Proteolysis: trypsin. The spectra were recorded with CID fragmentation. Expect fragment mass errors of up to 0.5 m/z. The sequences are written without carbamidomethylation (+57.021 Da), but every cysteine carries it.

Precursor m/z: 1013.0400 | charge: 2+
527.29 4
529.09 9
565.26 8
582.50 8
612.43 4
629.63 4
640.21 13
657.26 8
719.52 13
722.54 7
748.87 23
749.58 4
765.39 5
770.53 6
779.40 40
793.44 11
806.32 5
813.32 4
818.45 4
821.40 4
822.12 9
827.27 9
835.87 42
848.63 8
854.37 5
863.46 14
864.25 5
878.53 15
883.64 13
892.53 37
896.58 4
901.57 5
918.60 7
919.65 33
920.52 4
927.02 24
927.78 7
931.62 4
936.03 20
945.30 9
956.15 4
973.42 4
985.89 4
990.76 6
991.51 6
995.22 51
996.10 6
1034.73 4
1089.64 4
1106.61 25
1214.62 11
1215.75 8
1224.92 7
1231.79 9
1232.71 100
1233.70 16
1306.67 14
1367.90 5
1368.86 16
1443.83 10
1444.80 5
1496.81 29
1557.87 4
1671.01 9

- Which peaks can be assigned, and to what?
  y5 582.50
y6 719.52
y7 818.45
y8 919.65
y9 1034.73
y11 1232.71
y12 1368.86
y14 1496.81
y14^2 748.87
y16^2 863.46
b6 657.26
b7 793.44
b9 991.51
b10 1106.61
b12 1306.67
b13 1443.83
b14 1557.87
b14^2 779.40
b15 1671.01
b15^2 835.87
b16^2 892.53
b17^2 936.03
y8-H2O 901.57
y11-H2O 1214.62
b6-NH3 640.21
b10-NH3 1089.64
a7 765.39
y8+i 920.52
y11-H2O+i 1215.75
y11+i 1233.70
b13+i 1444.80

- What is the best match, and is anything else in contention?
  WLNDGAK[Label:13C(6)15N(2)]PTDTVHNILSK[Label:13C(6)15N(2)]
How sure: 99%